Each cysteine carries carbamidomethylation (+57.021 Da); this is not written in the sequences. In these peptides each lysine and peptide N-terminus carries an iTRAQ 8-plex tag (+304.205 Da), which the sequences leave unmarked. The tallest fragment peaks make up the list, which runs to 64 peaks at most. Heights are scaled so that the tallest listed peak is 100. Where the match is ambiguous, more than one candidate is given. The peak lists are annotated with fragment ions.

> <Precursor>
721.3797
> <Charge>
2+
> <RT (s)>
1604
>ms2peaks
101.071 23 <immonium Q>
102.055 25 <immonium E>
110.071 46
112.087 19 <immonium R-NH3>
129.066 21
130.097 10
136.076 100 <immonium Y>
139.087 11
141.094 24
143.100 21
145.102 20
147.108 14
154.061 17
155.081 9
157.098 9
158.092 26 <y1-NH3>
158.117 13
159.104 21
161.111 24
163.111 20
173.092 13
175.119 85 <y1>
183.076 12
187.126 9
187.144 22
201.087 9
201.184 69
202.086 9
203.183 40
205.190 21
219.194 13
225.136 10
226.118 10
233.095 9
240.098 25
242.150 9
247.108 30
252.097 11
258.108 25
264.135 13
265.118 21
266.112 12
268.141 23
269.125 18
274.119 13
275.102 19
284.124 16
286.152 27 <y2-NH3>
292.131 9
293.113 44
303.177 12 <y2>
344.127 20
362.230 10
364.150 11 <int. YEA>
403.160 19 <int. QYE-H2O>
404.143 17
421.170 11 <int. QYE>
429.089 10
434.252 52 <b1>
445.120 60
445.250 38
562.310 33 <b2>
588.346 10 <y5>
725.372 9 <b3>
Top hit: EQYEATIQR
How sure: 0.99
Other contenders: none found
Chemical formula: C55[13C]7H100N17[15N]O21
Share of listed intensity explained: 32%
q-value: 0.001
Protein match: 5-azacytidine induced gene 1 (Predicted), isoform CRA_a (Cep131, A6HLA8)
Protein positions: 607-615
Precursor neutral mass: 1440.745 Da
Order not shown by the fragments: A5-I7

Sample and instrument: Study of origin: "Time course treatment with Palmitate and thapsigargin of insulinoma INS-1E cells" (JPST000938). The sample was taken from Rattus rattus. Conditions of this sample: material: INS-1E insulinoma cells; strain: INS-1E. Cleavage enzyme: trypsin. Measured on LTQ Orbitrap Velos (HCD).